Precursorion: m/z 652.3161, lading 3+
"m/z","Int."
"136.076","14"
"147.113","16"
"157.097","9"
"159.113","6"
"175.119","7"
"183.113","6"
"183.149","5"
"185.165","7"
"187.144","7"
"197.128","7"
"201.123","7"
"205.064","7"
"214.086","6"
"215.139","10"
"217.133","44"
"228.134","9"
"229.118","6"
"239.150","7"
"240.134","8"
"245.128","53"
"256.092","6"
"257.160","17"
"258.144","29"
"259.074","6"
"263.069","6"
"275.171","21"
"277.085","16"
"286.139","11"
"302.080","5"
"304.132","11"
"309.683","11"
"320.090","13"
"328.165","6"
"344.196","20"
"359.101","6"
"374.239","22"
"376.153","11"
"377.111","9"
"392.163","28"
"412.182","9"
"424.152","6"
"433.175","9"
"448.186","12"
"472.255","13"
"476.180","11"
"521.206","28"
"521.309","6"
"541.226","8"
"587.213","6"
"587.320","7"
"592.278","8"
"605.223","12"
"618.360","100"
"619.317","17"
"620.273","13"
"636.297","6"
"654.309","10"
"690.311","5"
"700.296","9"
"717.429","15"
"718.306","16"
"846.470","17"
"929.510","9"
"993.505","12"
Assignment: GDM[Oxidation]GVEIPFM[Oxidation]EVPFVQK (prob. 0.99)
PTMs: oxidation on M3 and oxidation on M10 | Monoisotopic mass: 1953.9216 Da | Matched intensity: 88% | Bond coverage: 13 of 16 | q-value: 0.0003
Fragment assignments:
147.11	y1+
157.10	GV internal
197.13	VP internal
201.12	VE-CO internal
205.06	M[Oxidation]G internal
217.13	PF-CO internal
228.13	VQ internal
229.12	VE internal
245.13	PF internal
256.09	b3-CH4SO+
257.16	y2-H2O+
258.14	y2-NH3+
259.07	M[Oxidation]E-H2O internal
263.07	DM[Oxidation] internal
275.17	y2+
277.09	M[Oxidation]E internal
286.14	GVE internal
302.08	b3-H2O+
304.13	M[Oxidation]GV internal
309.68	y5++
320.09	b3+
344.20	VPF internal
359.10	b4-H2O+
374.24	y3+
376.15	M[Oxidation]EV internal
377.11	b4+
392.16	PFM[Oxidation] internal
412.18	b5-CH4SO+
424.15	FM[Oxidation]E internal
433.18	M[Oxidation]GVE internal
448.19	a5+
472.26	PFVQ internal
476.18	b5+
521.21	PFM[Oxidation]E internal
521.31	y4+
541.23	b6-CH4SO+
587.21	b6-H2O+
587.32	y10-CH4SO++
605.22	b6+
618.36	y5+
619.32	y10++
620.27	PFM[Oxidation]EV internal
654.31	b7-CH4SO+
690.31	a7+
700.30	b7-H2O+
717.43	y6+
718.31	b7+
846.47	y7+
929.51	y8-CH4SO+
993.51	y8+

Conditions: The protease here was trypsin. The mass spectrometer used was Q Exactive, with HCD as the fragmentation method.